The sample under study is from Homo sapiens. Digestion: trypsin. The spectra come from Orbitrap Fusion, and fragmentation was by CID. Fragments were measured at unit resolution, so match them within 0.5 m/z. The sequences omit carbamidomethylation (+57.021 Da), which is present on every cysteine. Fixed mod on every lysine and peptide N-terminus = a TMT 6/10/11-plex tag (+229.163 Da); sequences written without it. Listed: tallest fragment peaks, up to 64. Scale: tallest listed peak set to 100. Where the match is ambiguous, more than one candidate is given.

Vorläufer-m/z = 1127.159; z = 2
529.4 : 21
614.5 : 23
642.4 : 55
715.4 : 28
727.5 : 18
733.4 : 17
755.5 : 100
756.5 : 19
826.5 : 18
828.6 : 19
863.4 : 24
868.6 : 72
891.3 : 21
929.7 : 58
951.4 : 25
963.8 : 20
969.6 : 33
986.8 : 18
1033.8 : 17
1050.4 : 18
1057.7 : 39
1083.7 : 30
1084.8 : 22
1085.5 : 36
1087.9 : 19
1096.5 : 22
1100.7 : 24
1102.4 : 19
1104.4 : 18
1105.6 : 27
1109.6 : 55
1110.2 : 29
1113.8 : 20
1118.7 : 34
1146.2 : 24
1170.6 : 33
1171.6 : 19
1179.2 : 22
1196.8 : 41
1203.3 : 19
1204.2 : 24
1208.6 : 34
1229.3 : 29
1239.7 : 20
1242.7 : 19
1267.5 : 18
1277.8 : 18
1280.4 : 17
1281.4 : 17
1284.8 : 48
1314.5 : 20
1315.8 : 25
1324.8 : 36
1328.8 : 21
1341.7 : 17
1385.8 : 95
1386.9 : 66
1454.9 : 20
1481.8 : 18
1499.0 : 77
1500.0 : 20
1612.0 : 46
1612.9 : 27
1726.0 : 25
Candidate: GQNLLLTNLQTIQGILER [0.99]
Mods: only the fixed ones; Formula: C96[13C]4H174N27[15N]O30; Intensity explained: 54%; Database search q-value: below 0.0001; From protein: Nucleoprotein TPR (TPR, P12270); Location: 811-828
Interpreted peaks: b3 529.4, a4 614.5, b4 642.4, y6 715.4, a5 727.5, b5 755.5, b5 isotope 756.5, y7 828.6, b6 868.6, y8 929.7, b7 969.6, y9 1057.7, b8 1083.7, b8 isotope 1084.8, y10 1170.6, y10 isotope 1171.6, b9 1196.8, y11 1284.8, b10 1324.8, y12 1385.8, y12 isotope 1386.9, y13 1499.0, y13 isotope 1500.0, y14 1612.0, y14 isotope 1612.9